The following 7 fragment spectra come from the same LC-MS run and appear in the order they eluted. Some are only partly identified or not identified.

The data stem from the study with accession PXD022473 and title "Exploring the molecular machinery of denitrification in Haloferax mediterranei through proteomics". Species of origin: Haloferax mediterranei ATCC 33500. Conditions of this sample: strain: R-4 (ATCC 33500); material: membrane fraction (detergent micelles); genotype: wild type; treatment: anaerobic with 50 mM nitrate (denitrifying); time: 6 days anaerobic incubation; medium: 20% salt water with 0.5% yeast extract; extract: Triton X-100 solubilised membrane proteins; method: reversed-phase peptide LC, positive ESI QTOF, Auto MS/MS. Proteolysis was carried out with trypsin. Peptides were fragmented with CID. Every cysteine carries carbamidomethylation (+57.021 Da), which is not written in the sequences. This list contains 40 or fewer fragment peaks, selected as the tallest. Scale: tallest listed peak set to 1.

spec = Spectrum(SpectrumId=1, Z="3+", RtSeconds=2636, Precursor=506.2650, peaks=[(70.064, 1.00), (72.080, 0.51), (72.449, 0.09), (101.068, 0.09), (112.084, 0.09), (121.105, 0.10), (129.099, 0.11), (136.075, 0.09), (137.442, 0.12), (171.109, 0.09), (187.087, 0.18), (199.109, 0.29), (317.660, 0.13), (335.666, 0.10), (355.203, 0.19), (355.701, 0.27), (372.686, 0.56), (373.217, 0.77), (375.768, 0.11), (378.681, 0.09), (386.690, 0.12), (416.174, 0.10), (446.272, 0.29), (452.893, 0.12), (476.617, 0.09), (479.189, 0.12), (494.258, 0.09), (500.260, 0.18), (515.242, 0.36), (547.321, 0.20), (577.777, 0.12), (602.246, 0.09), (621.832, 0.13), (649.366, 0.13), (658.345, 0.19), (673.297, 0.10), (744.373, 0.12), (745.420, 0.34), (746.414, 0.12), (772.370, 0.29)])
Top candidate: AWKDDGVPTTTGIR - high, 90%
Matched peaks: 70.064: imm(P), 72.080: imm(V), 199.109: PT internal, 373.217: y7²⁺, 386.690: b7²⁺, 446.272: y4, 500.260: precursor-H2O³⁺, 547.321: y5, 577.777: b11-H2O²⁺, 621.832: y12-NH3²⁺, 673.297: b6, 744.373: a7, 745.420: y7, 772.370: b7

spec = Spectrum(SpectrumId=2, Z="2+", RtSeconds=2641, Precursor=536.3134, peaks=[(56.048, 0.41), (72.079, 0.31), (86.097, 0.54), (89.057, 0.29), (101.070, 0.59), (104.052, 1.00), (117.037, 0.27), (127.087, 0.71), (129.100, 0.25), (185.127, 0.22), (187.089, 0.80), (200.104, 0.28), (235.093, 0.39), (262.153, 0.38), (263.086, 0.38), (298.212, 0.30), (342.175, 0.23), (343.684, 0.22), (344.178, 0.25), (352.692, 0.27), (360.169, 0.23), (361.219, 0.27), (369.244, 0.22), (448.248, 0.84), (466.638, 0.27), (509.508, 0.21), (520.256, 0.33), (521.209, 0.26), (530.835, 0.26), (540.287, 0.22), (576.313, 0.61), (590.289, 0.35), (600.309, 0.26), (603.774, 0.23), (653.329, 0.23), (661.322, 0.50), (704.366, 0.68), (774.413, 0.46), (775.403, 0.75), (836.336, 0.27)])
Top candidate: AIILAAGEGTR - high, 90%
Matched peaks: 86.097: imm(L/I), 185.127: b2, 298.212: b3, 590.289: y6, 661.322: y7, 774.413: y8

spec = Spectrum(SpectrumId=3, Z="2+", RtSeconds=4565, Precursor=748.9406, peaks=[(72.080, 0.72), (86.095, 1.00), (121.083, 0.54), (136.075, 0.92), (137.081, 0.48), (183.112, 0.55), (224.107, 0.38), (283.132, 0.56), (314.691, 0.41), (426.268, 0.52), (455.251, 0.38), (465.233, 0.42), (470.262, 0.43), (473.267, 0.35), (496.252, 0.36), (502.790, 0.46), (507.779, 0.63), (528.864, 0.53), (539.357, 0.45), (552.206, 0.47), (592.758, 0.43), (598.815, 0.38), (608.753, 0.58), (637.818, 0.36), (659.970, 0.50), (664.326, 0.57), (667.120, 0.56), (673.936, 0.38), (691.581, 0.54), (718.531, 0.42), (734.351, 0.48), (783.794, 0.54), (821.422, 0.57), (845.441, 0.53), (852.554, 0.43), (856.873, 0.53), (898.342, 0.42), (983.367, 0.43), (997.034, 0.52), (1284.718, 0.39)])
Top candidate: IVGGVLIGDLSPQTK - high, 90%
Matched peaks: 72.080: imm(V), 86.095: imm(L/I), 426.268: b5, 473.267: y4, 539.357: b6, 845.441: y8, 1284.718: y13

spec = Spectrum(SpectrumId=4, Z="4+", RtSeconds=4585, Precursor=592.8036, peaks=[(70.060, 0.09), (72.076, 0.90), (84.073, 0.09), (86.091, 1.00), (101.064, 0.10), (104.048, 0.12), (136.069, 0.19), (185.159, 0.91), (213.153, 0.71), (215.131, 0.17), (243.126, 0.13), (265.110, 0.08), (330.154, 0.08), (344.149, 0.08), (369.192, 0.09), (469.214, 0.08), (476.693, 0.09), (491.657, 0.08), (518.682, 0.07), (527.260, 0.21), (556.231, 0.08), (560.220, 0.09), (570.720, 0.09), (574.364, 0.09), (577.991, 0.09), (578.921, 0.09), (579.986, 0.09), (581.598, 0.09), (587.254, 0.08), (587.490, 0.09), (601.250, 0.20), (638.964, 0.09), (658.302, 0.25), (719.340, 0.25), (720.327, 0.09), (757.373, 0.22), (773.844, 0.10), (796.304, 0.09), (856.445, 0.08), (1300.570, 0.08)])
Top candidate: VILEYADEHDIDVVVMGTHGR - high, 90%
Matched peaks: 369.192: y3, 527.260: y5, 658.302: y6, 719.340: y19³⁺, 757.373: y7, 856.445: y8

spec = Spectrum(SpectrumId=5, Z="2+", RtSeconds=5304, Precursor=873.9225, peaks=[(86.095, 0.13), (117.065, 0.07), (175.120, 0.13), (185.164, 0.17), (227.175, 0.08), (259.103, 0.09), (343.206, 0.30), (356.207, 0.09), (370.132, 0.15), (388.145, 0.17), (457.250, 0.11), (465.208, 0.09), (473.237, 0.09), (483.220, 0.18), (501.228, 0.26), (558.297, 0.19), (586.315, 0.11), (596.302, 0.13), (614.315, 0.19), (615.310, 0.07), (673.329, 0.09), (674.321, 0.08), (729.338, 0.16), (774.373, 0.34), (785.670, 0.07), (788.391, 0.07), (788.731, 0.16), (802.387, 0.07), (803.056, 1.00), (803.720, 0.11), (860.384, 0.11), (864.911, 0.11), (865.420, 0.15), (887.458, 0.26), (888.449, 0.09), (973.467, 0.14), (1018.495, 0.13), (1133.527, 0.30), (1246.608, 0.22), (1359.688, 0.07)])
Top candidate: GGGSELLDMLTDTNPAR - very high, 99%
Matched peaks: 86.095: imm(L/I), 175.120: y1, 227.175: LL internal, 259.103: b4, 343.206: y3, 370.132: b5-H2O, 388.145: b5, 457.250: y4, 473.237: a6, 483.220: b6-H2O, 501.228: b6, 558.297: y5, 586.315: a7, 596.302: b7-H2O, 614.315: b7, 673.329: y6, 729.338: b8, 774.373: y7, 788.391: y14²⁺, 860.384: b9, 864.911: precursor-H2O²⁺, 865.420: precursor-NH3²⁺, 887.458: y8, 973.467: b10, 1018.495: y9, 1133.527: y10, 1246.608: y11, 1359.688: y12

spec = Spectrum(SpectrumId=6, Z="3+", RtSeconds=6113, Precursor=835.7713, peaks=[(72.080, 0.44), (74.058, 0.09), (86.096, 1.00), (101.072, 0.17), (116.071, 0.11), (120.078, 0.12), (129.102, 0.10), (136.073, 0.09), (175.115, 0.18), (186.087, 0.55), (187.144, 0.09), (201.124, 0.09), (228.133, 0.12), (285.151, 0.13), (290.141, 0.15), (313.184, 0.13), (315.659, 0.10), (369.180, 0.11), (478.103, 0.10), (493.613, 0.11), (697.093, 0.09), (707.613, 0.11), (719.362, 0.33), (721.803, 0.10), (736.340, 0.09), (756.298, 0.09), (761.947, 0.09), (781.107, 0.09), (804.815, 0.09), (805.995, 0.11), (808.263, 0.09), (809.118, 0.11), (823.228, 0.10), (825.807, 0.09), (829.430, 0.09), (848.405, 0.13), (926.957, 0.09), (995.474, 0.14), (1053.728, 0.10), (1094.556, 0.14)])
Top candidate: GQVLESSEGIVAIQVFEGTTGIDR - high, 90%
Matched peaks: 72.080: imm(V), 74.058: imm(T), 86.096: imm(L/I), 101.072: imm(Q), 120.078: imm(F), 175.115: y1, 186.087: b2, 228.133: QV internal, 285.151: b3, 290.141: y2, 313.184: AIQ internal, 719.362: y7, 829.430: y16-H2O²⁺, 848.405: y8, 995.474: y9, 1094.556: y10

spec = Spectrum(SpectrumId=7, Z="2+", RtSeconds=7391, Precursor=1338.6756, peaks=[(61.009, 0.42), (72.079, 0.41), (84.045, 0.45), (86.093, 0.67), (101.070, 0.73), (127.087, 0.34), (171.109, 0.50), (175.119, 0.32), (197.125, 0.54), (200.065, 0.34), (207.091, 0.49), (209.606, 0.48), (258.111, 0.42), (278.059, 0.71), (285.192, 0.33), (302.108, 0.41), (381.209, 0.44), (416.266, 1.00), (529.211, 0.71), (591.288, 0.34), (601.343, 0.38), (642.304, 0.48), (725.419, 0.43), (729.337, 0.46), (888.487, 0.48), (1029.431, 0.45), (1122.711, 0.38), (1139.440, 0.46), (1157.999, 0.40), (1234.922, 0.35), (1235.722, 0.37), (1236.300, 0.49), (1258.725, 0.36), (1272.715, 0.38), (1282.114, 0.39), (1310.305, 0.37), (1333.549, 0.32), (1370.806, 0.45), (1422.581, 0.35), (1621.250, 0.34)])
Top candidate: IGVQEDWGAYIEDLKAEITEQLR - low, 60%
Matched peaks: 72.079: imm(V), 84.045: imm(E-H2O), 101.070: imm(Q), 175.119: y1, 381.209: b4-NH3, 416.266: y3, 642.304: b6, 888.487: y7, 1282.114: y22²⁺